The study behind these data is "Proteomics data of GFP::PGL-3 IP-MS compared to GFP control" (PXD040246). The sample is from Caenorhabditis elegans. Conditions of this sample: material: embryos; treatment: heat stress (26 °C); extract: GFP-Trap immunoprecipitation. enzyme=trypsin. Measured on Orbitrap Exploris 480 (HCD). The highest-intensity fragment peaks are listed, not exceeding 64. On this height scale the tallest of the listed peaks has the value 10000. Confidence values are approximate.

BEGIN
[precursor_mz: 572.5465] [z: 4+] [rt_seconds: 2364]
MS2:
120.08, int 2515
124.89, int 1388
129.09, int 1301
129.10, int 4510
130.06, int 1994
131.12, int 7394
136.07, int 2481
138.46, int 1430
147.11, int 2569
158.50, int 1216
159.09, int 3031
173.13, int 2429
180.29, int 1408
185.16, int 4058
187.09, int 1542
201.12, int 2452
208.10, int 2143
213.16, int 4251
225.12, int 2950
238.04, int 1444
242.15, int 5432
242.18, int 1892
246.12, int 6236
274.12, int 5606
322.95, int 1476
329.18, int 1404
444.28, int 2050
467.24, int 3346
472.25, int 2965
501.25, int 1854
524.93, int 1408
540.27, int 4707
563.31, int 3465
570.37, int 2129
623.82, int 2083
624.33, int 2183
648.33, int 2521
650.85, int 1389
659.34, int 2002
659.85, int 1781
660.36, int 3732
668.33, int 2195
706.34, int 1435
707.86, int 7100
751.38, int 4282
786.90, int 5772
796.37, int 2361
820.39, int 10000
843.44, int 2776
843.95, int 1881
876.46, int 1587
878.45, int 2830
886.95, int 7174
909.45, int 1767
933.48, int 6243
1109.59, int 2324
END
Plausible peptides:
  LQSWSLASPAHSILQQHNNR (confident, 99%)
Mods: none; Theoretical neutral mass: 2286.1618 Da; Share of listed intensity explained: 40%; Cleavages seen: 14 of 19; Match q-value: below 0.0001; Taxon: Caenorhabditis elegans; Residues whose order the peaks leave open: L1-Q2, S12-I13, H17-R20
Peaks accounted for: 159.09: imm(W), 225.12: b2-NH3, 242.15: b2, 329.18: b3, 472.25: y12+++, 501.25: y13+++, 524.93: y14+++, 540.27: y4, 623.82: y10++, 624.33: y10++ isotope, 659.34: y11++, 668.33: y5, 707.86: y12++, 751.38: y13++, 786.90: y14++, 796.37: y6, 843.44: y15++, 878.45: y16-NH3++, 886.95: y16++, 909.45: y7, 1109.59: y9